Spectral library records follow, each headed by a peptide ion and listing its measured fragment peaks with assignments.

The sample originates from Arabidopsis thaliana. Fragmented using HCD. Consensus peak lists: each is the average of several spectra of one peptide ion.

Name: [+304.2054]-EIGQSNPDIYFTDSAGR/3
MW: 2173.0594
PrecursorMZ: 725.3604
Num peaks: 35
101.070 32 immonium Q
106.731 16
109.513 45
109.530 34
109.546 36
136.075 84 immonium Y
141.093 14
145.101 11
145.107 15
158.092 14 y1-NH3
175.118 66 y1
185.091 22 int. PD-CO
201.184 31
203.182 16
213.086 87 int. PD
227.102 27
272.173 39
286.153 21 y3-NH3
293.077 11
303.177 13 y3
390.207 61 y4
418.291 49
434.251 100 b1
451.312 14
546.353 33
547.333 33 b2
548.369 19
604.360 26 b3
606.285 27 y6
621.368 10
732.412 25 b4
753.350 30 y7
916.403 34 y8
933.482 23 b6
991.482 22
Match probability: 0.99

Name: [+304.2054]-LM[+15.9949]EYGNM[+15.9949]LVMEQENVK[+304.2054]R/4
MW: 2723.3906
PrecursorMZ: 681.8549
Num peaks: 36
101.071 12 immonium Q
102.054 21 immonium E
109.483 24
110.071 19
136.075 100 immonium Y
139.086 12
141.092 19
143.099 20
145.102 17
149.117 11
171.077 14
175.118 36 y1
185.163 12
201.184 68
203.120 15
203.183 41
205.190 19
219.194 42
221.193 22
283.167 11
305.209 20 intact tag
390.296 11 a1
410.766 10 y4^2
418.292 97 b1
451.311 20
501.327 20 b2-CH4SO
539.315 16 y6^2
565.325 26 b2
603.838 16 y7^2
630.369 27 b3-CH4SO
669.359 41 y8^2
694.370 40 b3
718.891 23 y9^2
964.505 13 b6-CH4SO
1028.488 16 b6
1033.498 20
Match probability: 0.95

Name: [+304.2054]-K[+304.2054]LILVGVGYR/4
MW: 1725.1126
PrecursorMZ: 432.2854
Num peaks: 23
109.491 25
109.525 17
109.543 20
129.102 13
136.075 18 immonium Y
153.109 10
158.092 12 y1-NH3
175.118 18 y1
193.096 20
201.183 13
203.185 8
343.014 15
361.025 8
368.755 15
369.256 100 b1^2
395.202 15 y3
411.799 23
420.235 28
425.797 57 b2^2
468.341 9
482.342 13 b3^2
551.292 46 y5
650.360 17 y6
Match probability: 0.99

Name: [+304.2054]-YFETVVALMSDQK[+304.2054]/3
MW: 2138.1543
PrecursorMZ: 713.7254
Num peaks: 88
101.569 14
102.054 16 immonium E
102.894 16
104.052 20 immonium M
105.996 12
106.624 18
106.657 28
106.688 27
106.721 17
109.114 15
109.148 17
109.214 14
109.264 14
109.327 11
109.430 13
109.446 29
109.463 55
109.480 33
109.512 15
109.529 23
109.563 12
127.049 12
129.102 22
136.075 33 immonium Y
139.086 14
141.092 30
141.432 35
141.455 21
142.411 13
143.099 27
143.109 12
145.108 29
147.109 19
149.117 18
151.407 17
166.639 16
166.698 16
168.315 16
169.133 15
170.632 12
171.023 27
171.058 13
171.085 15
175.085 12
184.690 15
184.707 12
184.727 57
184.763 20
185.091 18
187.099 12
201.184 100
203.182 64
203.661 17
205.190 38
219.194 62
221.194 16
223.199 20
224.527 14
225.662 21
251.376 18
251.433 33
277.116 15
281.881 15
305.208 25 intact tag
314.196 14
361.963 17
362.065 90
362.162 21
404.279 30
408.457 13
418.295 38
451.315 81 y1
452.306 23
468.270 49 b1
565.723 28
615.342 28 b2
703.805 13
744.382 32 b3
781.433 15 y4
788.473 42
805.476 24
827.423 46 b4-H2O
845.430 42 b4
846.447 16 b4 iso1
846.736 14
944.504 36 b5
1344.367 13
1917.677 13
Match probability: 0.99